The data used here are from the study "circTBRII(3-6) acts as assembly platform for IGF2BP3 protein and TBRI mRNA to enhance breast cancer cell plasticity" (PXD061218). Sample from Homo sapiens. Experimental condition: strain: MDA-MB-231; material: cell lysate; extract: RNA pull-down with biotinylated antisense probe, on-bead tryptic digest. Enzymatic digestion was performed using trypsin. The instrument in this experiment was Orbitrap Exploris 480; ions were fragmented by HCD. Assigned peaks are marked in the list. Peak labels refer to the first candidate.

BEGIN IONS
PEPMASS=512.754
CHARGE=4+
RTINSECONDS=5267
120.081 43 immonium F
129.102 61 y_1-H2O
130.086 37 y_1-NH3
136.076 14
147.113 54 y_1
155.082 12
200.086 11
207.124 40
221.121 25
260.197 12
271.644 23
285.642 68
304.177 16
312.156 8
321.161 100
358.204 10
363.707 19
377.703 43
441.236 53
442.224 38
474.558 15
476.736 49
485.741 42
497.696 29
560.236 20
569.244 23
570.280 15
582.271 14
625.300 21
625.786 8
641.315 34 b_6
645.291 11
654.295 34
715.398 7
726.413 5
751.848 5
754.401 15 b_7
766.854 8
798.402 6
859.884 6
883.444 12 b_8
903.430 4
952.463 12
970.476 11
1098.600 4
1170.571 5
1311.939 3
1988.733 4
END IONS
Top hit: PTVDDILEQVGESGWFQK
Estimated probability: 60%